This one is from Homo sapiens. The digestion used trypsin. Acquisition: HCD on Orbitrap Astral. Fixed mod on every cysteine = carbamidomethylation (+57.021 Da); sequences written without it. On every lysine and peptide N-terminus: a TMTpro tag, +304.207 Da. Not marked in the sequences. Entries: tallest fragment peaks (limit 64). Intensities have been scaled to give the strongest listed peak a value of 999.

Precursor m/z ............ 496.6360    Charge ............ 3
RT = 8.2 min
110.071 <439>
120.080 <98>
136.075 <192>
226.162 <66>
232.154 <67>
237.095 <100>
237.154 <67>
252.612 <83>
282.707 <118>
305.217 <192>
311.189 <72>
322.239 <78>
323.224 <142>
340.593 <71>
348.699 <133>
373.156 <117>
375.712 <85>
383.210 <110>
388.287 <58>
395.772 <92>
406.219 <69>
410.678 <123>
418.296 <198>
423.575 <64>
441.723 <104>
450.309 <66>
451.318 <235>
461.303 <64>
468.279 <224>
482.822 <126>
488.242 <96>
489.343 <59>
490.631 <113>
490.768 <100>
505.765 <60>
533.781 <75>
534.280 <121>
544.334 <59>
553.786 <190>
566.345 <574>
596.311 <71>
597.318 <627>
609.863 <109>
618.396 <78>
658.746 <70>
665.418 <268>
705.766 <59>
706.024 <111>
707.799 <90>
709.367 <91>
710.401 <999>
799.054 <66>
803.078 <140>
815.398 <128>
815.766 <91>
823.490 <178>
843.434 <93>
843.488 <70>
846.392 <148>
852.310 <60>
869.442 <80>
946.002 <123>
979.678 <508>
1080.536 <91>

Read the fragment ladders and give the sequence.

Precursor m/z 496.6360 at 3+ works out to 1486.886 Da neutral mass.

y series | from C-terminus | start H2O + H+ (19.018):
y1 451.318: +432.300 = K(+304.21)
y2 566.345: +115.027 = D
y3 665.418: +99.073 = V
MH+ exceeds the last y ion by 822.48, corresponding to a stretch that the mass alone does not identify

Reading from the N-terminal end, the b series starts at a proton (1.007):
b1 468.279: +467.272 = Y with the terminal +304.21
b2 597.318: +129.039 = E
b3 710.401: +113.083 = L/I
b4 823.490: +113.089 = L/I
Final b -> MH+ less water: 646.39 = a stretch that the mass alone does not identify

We match the spectrum to YELIVDK, calculated mass 1486.889 Da. Caveat: nothing in these steps tells L from I.

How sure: 0.95
Peaks accounted for: 451.318: y1; 226.162: y1++; 566.345: y2; 665.418: y3; 468.279: b1; 597.318: b2; 710.401: b3; 823.490: b4; 490.631: precursor-H2O+++; 136.075: Imm-Y